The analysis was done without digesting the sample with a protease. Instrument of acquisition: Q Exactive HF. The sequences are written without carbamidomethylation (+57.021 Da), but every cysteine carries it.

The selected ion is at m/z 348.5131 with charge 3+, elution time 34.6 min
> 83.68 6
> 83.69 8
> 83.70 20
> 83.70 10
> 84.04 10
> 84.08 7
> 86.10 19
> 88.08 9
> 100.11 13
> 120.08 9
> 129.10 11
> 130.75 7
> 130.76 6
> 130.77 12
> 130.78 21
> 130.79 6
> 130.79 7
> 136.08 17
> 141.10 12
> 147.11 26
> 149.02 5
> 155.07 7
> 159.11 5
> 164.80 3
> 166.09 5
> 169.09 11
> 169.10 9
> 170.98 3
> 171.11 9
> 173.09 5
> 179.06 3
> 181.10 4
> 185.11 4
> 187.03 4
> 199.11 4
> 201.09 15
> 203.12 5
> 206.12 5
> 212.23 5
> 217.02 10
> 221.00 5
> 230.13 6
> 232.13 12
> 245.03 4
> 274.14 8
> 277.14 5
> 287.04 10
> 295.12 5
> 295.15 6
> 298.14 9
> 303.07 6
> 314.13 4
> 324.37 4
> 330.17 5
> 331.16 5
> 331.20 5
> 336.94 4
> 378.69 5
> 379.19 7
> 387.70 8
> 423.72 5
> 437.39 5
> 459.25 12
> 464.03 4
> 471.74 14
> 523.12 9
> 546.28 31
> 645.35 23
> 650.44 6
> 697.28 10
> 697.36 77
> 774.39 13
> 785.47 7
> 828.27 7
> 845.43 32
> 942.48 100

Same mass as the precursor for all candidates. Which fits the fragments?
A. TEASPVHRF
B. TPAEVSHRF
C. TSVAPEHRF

The answer is TPAEVSHRF, option B.

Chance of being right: 99%
Fragment annotation: [(84.04, "imm E-H2O"), (120.08, "imm F"), (166.09, "y1"), (171.11, "a2"), (181.10, "b2-H2O"), (199.11, "b2"), (230.13, "y3++"), (298.14, "internal PAE"), (378.69, "y6-H2O++"), (387.70, "y6++"), (459.25, "y3"), (471.74, "y8++"), (546.28, "y4"), (645.35, "y5"), (774.39, "y6"), (845.43, "y7"), (942.48, "y8")]